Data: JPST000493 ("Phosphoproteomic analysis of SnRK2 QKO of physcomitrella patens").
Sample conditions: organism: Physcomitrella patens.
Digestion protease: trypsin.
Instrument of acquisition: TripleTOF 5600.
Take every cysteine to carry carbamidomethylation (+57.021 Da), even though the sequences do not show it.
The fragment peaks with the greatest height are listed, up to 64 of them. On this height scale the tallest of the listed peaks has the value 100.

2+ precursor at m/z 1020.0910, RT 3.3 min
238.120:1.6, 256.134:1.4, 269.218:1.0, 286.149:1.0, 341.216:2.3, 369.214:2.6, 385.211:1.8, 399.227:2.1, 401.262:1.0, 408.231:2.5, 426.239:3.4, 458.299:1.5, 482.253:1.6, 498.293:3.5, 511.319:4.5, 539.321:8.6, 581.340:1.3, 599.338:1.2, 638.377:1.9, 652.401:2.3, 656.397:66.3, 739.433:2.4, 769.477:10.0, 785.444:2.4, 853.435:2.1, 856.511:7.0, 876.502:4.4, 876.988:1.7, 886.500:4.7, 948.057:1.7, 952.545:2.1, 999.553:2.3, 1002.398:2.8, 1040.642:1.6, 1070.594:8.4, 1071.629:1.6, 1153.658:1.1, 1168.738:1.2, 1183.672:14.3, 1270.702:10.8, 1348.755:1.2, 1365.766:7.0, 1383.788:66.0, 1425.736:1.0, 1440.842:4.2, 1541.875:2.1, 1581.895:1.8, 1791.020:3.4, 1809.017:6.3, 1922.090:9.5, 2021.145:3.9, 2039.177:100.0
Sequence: VDVALTGSQKALSLPTGLGIV, almost certain
Mods: none; Formula: C91H159N23O29; Calculated mass: 2038.1674 Da; Mass error: +0.0 ppm; Share of listed intensity explained: 90%; Bond coverage: 13 of 20; Precursor neutral mass: 2038.167 Da; Termini: one end was not made by the enzyme; Order not fixed by the main ion series: V1-A4, G7-Q9, P15-T16, G17-L18
Peak identities: 458.299 (y5), 656.397 (y7), 769.477 (y8), 856.511 (y9), 1040.642 (y11), 1168.738 (y12), 1440.842 (y15), 1541.875 (y16), 385.211 (b4), 498.293 (b5), 599.338 (b6), 999.553 (b10), 1070.594 (b11), 1183.672 (b12), 1270.702 (b13), 1383.788 (b14), 1581.895 (b16), 876.502 (b18^2+), 1809.017 (b19), 1922.090 (b20), 638.377 (y7-H2O), 581.340 (b6-H2O), 853.435 (b9-H2O), 1365.766 (b14-H2O), 1791.020 (b19-H2O), 952.545 (b20-H2O^2+), 2039.177 (precursor), 341.216 (int. GLGI), 369.214 (int. LPTG), 399.227 (int. DVAL), 426.239 (int. PTGLG), 539.321 (int. PTGLGI)